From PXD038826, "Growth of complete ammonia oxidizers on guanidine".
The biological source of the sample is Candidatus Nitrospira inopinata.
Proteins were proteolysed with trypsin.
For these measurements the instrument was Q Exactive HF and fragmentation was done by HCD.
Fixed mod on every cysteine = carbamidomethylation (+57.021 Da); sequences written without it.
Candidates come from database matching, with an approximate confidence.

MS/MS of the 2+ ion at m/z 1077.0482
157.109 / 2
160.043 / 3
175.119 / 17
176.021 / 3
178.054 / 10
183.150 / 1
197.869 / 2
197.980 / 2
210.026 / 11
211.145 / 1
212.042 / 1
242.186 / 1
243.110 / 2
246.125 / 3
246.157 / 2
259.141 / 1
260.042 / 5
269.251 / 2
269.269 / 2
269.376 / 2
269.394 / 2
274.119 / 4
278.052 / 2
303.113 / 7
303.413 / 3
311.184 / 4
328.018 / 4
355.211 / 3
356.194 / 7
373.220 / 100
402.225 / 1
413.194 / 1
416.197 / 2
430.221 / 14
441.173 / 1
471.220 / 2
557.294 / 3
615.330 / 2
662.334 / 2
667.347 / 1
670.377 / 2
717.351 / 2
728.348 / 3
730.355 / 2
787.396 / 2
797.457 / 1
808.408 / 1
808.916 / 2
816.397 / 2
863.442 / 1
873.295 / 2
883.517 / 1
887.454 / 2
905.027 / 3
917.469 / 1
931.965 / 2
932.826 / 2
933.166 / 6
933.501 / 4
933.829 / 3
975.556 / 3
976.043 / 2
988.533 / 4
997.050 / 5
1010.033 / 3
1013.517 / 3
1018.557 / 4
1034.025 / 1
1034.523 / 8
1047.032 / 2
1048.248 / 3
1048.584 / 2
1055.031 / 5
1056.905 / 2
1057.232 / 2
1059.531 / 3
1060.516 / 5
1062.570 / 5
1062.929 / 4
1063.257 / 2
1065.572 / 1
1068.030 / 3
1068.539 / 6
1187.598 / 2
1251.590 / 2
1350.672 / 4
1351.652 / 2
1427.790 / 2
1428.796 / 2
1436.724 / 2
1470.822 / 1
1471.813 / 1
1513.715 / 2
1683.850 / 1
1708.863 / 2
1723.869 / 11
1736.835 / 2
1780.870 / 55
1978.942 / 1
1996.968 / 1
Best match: SWRPLYYQATAVGTADPTR
Certainty: confident, 99%
Mods: none; Chemical formula: C97H145N27O29; Precursor error: +5.4 ppm; Intensity explained: 55%; Bond coverage: 10 of 18; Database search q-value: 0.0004; From protein: Uncharacterized protein (NITINOP_1833, A0A0S4KUD8); Position in protein: 942-960; Neutral mass: 2152.082 Da
Assigned peaks: 157.109 -> y1-H2O, 175.119 -> y1, 183.150 -> internal PL-CO, 211.145 -> internal PL, 246.125 -> a2, 259.141 -> y2-NH3, 274.119 -> b2, 355.211 -> y3-H2O, 356.194 -> y3-NH3, 373.220 -> y3, 402.225 -> a3, 413.194 -> b3-NH3, 430.221 -> b3, 471.220 -> y4-NH3, 717.351 -> y7, 887.454 -> y9, 931.965 -> y17-NH3^2, 1059.531 -> y11, 1068.030 -> p-H2O^2, 1068.539 -> p-NH3^2, 1187.598 -> y12, 1350.672 -> y13, 1436.724 -> b12, 1513.715 -> y14, 1723.869 -> y16, 1780.870 -> b16, 1978.942 -> b18